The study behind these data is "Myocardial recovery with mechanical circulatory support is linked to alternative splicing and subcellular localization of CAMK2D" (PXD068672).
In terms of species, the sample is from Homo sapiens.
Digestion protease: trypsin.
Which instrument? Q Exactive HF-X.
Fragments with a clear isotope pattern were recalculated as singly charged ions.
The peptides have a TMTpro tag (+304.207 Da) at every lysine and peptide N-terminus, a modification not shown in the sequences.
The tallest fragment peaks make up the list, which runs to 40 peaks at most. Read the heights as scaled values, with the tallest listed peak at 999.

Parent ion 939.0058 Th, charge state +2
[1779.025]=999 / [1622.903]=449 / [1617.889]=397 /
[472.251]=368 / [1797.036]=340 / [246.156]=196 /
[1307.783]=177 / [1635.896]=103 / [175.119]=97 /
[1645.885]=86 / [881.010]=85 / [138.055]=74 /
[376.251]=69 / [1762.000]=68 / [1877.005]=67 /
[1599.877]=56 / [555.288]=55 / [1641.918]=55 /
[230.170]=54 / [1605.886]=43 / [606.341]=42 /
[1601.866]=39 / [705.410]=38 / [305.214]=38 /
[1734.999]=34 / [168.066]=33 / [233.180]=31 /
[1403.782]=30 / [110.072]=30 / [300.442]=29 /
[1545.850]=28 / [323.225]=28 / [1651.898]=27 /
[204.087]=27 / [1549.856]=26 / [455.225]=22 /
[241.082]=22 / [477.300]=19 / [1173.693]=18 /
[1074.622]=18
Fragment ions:
| m/z | ion |
|---|---|
| 175.12 | y1 |
| 246.16 | y2 |
| 472.25 | y4 |
| 376.25 | b1 |
| 477.30 | b2 |
| 606.34 | b3 |
| 705.41 | b4 |
| 455.23 | y4-NH3 |
| 555.29 | y5-H3PO4 |
| 1074.62 | y7-H3PO4 |
| 1173.69 | y8-H3PO4 |
| 1403.78 | y10-H3PO4 |
| 1307.78 | b7-H3PO4 |
| 1877.01 | prec |
| 305.21 | intact tag |
Top candidate: ATEVSKT[+79.9663]PEAR
Assignment confidence: 95%
Next best: nothing close
Formula: C65[13C]14H136N17[15N]4O28P; Share of listed intensity explained: 28%; Measured neutral mass: 1875.997 Da; Order not shown by the fragments: S5-T7, P8-E9